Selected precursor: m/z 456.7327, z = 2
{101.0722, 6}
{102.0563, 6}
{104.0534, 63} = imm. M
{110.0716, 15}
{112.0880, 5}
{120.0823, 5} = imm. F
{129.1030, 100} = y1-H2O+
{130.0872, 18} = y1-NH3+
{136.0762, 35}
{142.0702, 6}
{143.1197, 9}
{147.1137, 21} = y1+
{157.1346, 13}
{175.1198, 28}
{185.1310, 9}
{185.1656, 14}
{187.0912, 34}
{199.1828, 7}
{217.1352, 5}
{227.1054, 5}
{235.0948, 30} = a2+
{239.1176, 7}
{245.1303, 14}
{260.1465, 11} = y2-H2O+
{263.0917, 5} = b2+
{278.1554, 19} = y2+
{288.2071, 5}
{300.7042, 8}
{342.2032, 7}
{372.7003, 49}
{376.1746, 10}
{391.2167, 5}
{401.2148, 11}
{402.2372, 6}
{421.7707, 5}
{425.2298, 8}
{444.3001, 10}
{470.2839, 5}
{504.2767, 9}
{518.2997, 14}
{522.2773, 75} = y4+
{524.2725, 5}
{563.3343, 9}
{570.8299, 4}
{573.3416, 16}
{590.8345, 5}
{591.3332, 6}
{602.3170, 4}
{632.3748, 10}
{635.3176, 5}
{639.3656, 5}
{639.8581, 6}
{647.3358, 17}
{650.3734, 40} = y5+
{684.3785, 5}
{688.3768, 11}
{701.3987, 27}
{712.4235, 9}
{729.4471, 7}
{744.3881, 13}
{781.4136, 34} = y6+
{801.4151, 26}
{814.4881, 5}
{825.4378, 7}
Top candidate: MMKPFMK - very strong
Precursor mass error: +8.5 ppm | Matched intensity: 43% | Bond coverage: 5 of 6 | From protein: S-adenosyl-L-methionine-dependent methyltransferase (DEACI_2811, A0A8S0X6D3) | Position in protein: 113-119 | Peptide ends: one end was not made by the enzyme | Order not shown by the fragments: P4-F5

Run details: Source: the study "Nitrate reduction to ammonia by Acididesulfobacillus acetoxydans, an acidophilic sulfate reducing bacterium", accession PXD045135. Organism(s): Acididesulfobacillus acetoxydans. Sample conditions: strain: DSM 29876; material: cells; medium: anoxic basal medium with glycerol and yeast extract; time: mid-exponential phase; treatment: nitrate as electron acceptor (20 mM nitrate). The proteins had been digested by trypsin. Acquisition details: instrument Orbitrap Exploris 480, fragmentation HCD.